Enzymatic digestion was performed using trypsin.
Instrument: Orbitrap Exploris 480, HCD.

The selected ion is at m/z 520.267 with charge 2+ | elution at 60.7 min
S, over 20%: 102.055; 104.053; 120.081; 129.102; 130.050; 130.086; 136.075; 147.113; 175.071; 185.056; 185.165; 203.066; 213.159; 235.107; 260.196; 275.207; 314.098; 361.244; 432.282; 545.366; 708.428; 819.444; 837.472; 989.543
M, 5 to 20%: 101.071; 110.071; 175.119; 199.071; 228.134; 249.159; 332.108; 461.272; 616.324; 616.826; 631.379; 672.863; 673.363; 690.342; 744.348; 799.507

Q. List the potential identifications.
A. DSEYLATLK
Certainty: 99%

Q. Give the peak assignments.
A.
m/z 102.055: immonium E
m/z 129.102: y1-H2O
m/z 130.086: y1-NH3
m/z 136.075: immonium Y
m/z 147.113: y1
m/z 175.071: a2
m/z 185.056: b2-H2O
m/z 203.066: b2
m/z 260.196: y2
m/z 314.098: b3-H2O
m/z 332.108: b3
m/z 361.244: y3
m/z 432.282: y4
m/z 545.366: y5
m/z 708.428: y6
m/z 837.472: y7

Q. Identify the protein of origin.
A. Uncharacterized protein (DWX27_04630, A0A412PDD9, Bacteroides intestinalis), residues 109 to 117 (not unique: other genes encoding it, 3).

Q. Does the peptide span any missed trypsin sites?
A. No site was missed.

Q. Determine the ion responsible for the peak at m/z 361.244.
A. Peak at m/z 361.244, assigned y3: the last 3 residues (TLK), charge 1+.